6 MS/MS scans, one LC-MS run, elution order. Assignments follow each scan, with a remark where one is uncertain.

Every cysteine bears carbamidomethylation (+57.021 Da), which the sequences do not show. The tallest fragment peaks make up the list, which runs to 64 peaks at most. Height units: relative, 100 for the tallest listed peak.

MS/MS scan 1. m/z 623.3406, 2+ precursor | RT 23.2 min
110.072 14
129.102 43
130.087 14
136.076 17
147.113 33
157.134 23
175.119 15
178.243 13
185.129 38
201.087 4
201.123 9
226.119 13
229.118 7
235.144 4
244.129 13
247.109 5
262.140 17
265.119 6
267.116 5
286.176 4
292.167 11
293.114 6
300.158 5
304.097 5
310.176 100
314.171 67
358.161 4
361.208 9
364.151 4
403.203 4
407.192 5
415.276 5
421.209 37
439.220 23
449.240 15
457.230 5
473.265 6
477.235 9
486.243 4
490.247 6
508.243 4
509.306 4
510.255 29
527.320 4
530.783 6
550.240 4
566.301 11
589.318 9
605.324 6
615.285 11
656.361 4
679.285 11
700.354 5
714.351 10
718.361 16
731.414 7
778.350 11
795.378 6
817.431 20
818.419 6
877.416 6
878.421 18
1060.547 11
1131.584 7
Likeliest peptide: IADKVEVEVDK with an M+1 precursor
Certainty: almost certain, 99%
Mods: none
Backbone bonds with an ion: 10 of 10
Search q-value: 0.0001
What each peak is:
110.072 14 ?
129.102 43 y1-H2O
130.087 14 y1-NH3
136.076 17 ?
147.113 33 y1
157.134 23 a2
175.119 15 ?
178.243 13 ?
185.129 38 b2
201.087 4 ?
201.123 9 ?
226.119 13 ?
229.118 7 ?
235.144 4 ?
244.129 13 y2-H2O
247.109 5 ?
262.140 17 y2
265.119 6 ?
267.116 5 ?
286.176 4 ?
292.167 11 ?
293.114 6 ?
300.158 5 b3
304.097 5 ?
310.176 100 ?
314.171 67 ?
358.161 4 internal EVE
361.208 9 y3
364.151 4 ?
403.203 4 ?
407.192 5 ?
415.276 5 ?
421.209 37 ?
439.220 23 ?
449.240 15 ?
457.230 5 internal VEVE
473.265 6 y8^2
477.235 9 ?
486.243 4 ?
490.247 6 y4
508.243 4 ?
509.306 4 b5-H2O
510.255 29 ?
527.320 4 b5
530.783 6 y9^2
550.240 4 ?
566.301 11 y10^2
589.318 9 y5
605.324 6 ?
615.285 11 ?
656.361 4 b6
679.285 11 ?
700.354 5 y6-H2O
714.351 10 ?
718.361 16 y6
731.414 7 ?
778.350 11 ?
795.378 6 ?
817.431 20 y7
818.419 6 ?
877.416 6 ?
878.421 18 ?
1060.547 11 y9
1131.584 7 y10

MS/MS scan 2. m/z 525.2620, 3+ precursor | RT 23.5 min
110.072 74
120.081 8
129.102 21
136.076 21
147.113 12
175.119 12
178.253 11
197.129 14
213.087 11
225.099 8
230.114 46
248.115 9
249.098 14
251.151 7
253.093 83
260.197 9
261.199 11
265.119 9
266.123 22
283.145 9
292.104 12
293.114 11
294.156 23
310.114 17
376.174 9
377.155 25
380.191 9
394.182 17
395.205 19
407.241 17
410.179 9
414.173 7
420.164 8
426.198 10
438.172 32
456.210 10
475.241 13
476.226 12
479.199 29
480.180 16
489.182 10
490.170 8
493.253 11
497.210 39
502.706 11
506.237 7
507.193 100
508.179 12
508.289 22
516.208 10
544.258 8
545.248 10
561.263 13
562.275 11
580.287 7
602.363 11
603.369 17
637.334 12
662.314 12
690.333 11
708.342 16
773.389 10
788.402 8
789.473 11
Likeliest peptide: QHQVSQETGVHIPN
Certainty: highly likely, 90%
Mods: none
Error: -0.2 ppm
Backbone bonds with an ion: 6 of 13
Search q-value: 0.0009
What each peak is:
110.072 74 Imm-H
120.081 8 ?
129.102 21 ?
136.076 21 ?
147.113 12 ?
175.119 12 ?
178.253 11 ?
197.129 14 ?
213.087 11 y2-NH3
225.099 8 ?
230.114 46 y2
248.115 9 b2-H2O
249.098 14 b2-NH3
251.151 7 ?
253.093 83 ?
260.197 9 ?
261.199 11 ?
265.119 9 ?
266.123 22 b2
283.145 9 ?
292.104 12 ?
293.114 11 ?
294.156 23 internal GVH
310.114 17 ?
376.174 9 b3-H2O
377.155 25 b3-NH3
380.191 9 ?
394.182 17 b3
395.205 19 internal TGVH
407.241 17 internal GVHI
410.179 9 ?
414.173 7 ?
420.164 8 ?
426.198 10 ?
438.172 32 ?
456.210 10 ?
475.241 13 b4-H2O
476.226 12 b4-NH3
479.199 29 ?
480.180 16 ?
489.182 10 ?
490.170 8 ?
493.253 11 b4
497.210 39 ?
502.706 11 ?
506.237 7 ?
507.193 100 ?
508.179 12 ?
508.289 22 ?
516.208 10 ?
544.258 8 ?
545.248 10 ?
561.263 13 ?
562.275 11 b5-H2O
580.287 7 b5
602.363 11 ?
603.369 17 ?
637.334 12 ?
662.314 12 ?
690.333 11 b6-H2O
708.342 16 b6
773.389 10 ?
788.402 8 ?
789.473 11 ?

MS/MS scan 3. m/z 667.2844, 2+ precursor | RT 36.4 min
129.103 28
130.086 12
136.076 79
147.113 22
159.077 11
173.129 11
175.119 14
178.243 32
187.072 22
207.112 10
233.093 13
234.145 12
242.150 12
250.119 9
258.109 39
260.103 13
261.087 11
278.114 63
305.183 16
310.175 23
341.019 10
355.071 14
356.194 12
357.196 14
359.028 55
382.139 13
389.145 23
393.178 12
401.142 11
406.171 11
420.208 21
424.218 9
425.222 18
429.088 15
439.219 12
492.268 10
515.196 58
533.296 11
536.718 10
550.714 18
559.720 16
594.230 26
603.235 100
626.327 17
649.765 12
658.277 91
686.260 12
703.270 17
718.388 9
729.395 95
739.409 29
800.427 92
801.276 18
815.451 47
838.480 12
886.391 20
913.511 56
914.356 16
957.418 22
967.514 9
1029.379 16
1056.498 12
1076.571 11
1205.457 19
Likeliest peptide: YNQEIDIDASK + a calcium ion in place of two protons (+37.947 Da) (site open)
Certainty: highly likely, 90%
What each peak is:
129.103 28 y1-H2O
130.086 12 y1-NH3
136.076 79 Imm-Y
147.113 22 y1
159.077 11 ?
173.129 11 ?
175.119 14 ?
178.243 32 ?
187.072 22 ?
207.112 10 ?
233.093 13 ?
234.145 12 y2
242.150 12 ?
250.119 9 a2
258.109 39 ?
260.103 13 b2-H2O
261.087 11 b2-NH3
278.114 63 b2
305.183 16 y3
310.175 23 ?
341.019 10 ?
355.071 14 ?
356.194 12 ?
357.196 14 ?
359.028 55 ?
382.139 13 ?
389.145 23 b3-NH3
393.178 12 ?
401.142 11 ?
406.171 11 b3
420.208 21 y4
424.218 9 ?
425.222 18 ?
429.088 15 ?
439.219 12 ?
492.268 10 ?
515.196 58 ?
533.296 11 y5
536.718 10 ?
550.714 18 ?
559.720 16 ?
594.230 26 ?
603.235 100 ?
626.327 17 ?
649.765 12 ?
658.277 91 prec-H2O^2
686.260 12 y6
703.270 17 ?
718.388 9 ?
729.395 95 ?
739.409 29 ?
800.427 92 ?
801.276 18 b6
815.451 47 ?
838.480 12 ?
886.391 20 ?
913.511 56 ?
914.356 16 b7
957.418 22 ?
967.514 9 ?
1029.379 16 b8
1056.498 12 ?
1076.571 11 ?
1205.457 19 ?

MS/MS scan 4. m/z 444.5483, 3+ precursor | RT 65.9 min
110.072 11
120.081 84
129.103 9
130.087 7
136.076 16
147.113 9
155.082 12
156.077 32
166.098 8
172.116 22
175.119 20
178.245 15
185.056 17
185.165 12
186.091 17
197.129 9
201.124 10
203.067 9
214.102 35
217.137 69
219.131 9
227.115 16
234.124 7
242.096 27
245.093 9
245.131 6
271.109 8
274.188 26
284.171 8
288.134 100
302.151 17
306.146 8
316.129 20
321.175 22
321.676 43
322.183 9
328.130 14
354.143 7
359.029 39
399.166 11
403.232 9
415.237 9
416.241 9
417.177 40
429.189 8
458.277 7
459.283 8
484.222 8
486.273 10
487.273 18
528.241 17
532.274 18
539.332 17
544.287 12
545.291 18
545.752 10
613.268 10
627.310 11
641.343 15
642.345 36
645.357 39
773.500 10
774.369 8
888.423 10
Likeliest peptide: DDLVNFVDEHK with an M+1 precursor
Certainty: highly likely, 85%
Other possibilities: other [less likely, 15%]
Mods: none
Backbone bonds with an ion: 6 of 10
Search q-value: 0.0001
What each peak is:
110.072 11 Imm-H
120.081 84 Imm-F
129.103 9 y1-H2O
130.087 7 y1-NH3
136.076 16 ?
147.113 9 y1
155.082 12 ?
156.077 32 ?
166.098 8 ?
172.116 22 ?
175.119 20 ?
178.245 15 ?
185.056 17 ?
185.165 12 ?
186.091 17 ?
197.129 9 ?
201.124 10 ?
203.067 9 a2
214.102 35 ?
217.137 69 ?
219.131 9 ?
227.115 16 ?
234.124 7 ?
242.096 27 ?
245.093 9 ?
245.131 6 ?
271.109 8 ?
274.188 26 ?
284.171 8 y2
288.134 100 ?
302.151 17 ?
306.146 8 ?
316.129 20 ?
321.175 22 ?
321.676 43 ?
322.183 9 ?
328.130 14 ?
354.143 7 ?
359.029 39 ?
399.166 11 ?
403.232 9 ?
415.237 9 ?
416.241 9 ?
417.177 40 ?
429.189 8 ?
458.277 7 ?
459.283 8 ?
484.222 8 ?
486.273 10 ?
487.273 18 ?
528.241 17 y4
532.274 18 ?
539.332 17 ?
544.287 12 ?
545.291 18 ?
545.752 10 ?
613.268 10 ?
627.310 11 y5
641.343 15 ?
642.345 36 ?
645.357 39 ?
773.500 10 ?
774.369 8 y6
888.423 10 y7

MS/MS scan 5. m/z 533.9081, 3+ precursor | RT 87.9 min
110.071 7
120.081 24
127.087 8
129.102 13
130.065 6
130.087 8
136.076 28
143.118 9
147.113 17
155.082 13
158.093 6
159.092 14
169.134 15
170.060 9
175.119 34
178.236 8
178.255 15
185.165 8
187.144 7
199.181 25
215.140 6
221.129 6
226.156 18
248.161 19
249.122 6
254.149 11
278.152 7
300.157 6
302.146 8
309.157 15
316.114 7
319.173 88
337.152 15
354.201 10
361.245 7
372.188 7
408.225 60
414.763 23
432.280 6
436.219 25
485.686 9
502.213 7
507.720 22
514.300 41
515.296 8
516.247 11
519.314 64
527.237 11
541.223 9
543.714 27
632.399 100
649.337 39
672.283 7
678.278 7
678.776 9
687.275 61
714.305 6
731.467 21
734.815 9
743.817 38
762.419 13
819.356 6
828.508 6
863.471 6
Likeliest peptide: LLYEGNWGDPLER, carrying a calcium ion in place of two protons (+37.947 Da) at an undetermined site
Certainty: about even, 40%
Other possibilities: other [about even, 60%]
What each peak is:
110.071 7 ?
120.081 24 ?
127.087 8 ?
129.102 13 ?
130.065 6 ?
130.087 8 ?
136.076 28 Imm-Y
143.118 9 ?
147.113 17 ?
155.082 13 ?
158.093 6 y1-NH3
159.092 14 Imm-W
169.134 15 ?
170.060 9 ?
175.119 34 y1
178.236 8 ?
178.255 15 ?
185.165 8 ?
187.144 7 ?
199.181 25 a2
215.140 6 ?
221.129 6 ?
226.156 18 ?
248.161 19 ?
249.122 6 ?
254.149 11 ?
278.152 7 ?
300.157 6 ?
302.146 8 ?
309.157 15 ?
316.114 7 ?
319.173 88 ?
337.152 15 ?
354.201 10 ?
361.245 7 ?
372.188 7 ?
408.225 60 ?
414.763 23 ?
432.280 6 ?
436.219 25 ?
485.686 9 ?
502.213 7 ?
507.720 22 ?
514.300 41 y4
515.296 8 ?
516.247 11 ?
519.314 64 ?
527.237 11 ?
541.223 9 y9^2
543.714 27 ?
632.399 100 ?
649.337 39 ?
672.283 7 ?
678.278 7 ?
678.776 9 ?
687.275 61 y11^2
714.305 6 ?
731.467 21 ?
734.815 9 y12-H2O^2
743.817 38 y12^2
762.419 13 ?
819.356 6 ?
828.508 6 ?
863.471 6 ?

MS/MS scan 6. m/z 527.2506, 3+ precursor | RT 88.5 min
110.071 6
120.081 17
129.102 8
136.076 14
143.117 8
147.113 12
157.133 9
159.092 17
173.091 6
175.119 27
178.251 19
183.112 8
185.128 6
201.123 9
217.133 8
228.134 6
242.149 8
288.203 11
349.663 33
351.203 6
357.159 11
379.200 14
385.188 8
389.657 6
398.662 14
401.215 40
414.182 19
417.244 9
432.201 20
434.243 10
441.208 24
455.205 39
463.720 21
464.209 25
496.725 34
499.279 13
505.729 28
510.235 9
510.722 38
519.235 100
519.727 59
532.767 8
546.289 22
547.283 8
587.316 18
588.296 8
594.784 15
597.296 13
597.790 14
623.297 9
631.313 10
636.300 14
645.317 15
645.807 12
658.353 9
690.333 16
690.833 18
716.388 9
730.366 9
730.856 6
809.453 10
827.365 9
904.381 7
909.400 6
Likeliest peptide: EAWEEALAASVPER with a sodium ion in place of a proton (+21.982 Da); the site is not settled
Certainty: highly likely, 90%
What each peak is:
110.071 6 ?
120.081 17 ?
129.102 8 ?
136.076 14 ?
143.117 8 ?
147.113 12 ?
157.133 9 ?
159.092 17 Imm-W
173.091 6 a2
175.119 27 y1
178.251 19 ?
183.112 8 ?
185.128 6 ?
201.123 9 ?
217.133 8 ?
228.134 6 ?
242.149 8 ?
288.203 11 ?
349.663 33 ?
351.203 6 ?
357.159 11 ?
379.200 14 ?
385.188 8 ?
389.657 6 ?
398.662 14 ?
401.215 40 y3
414.182 19 ?
417.244 9 ?
432.201 20 ?
434.243 10 ?
441.208 24 ?
455.205 39 ?
463.720 21 ?
464.209 25 ?
496.725 34 ?
499.279 13 ?
505.729 28 ?
510.235 9 ?
510.722 38 ?
519.235 100 ?
519.727 59 ?
532.767 8 y10^2
546.289 22 ?
547.283 8 ?
587.316 18 y5
588.296 8 ?
594.784 15 ?
597.296 13 y11^2
597.790 14 ?
623.297 9 ?
631.313 10 ?
636.300 14 ?
645.317 15 ?
645.807 12 ?
658.353 9 y6
690.333 16 y12^2
690.833 18 y12^2+i
716.388 9 ?
730.366 9 ?
730.856 6 ?
809.453 10 ?
827.365 9 ?
904.381 7 b8-H2O
909.400 6 ?

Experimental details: The biological source of the sample is Moorella thermoacetica ATCC 39073. Conditions of this sample: strain: ATCC 39073. Protein cleavage by trypsin. Recorded with HCD fragmentation (instrument: Orbitrap Fusion Lumos).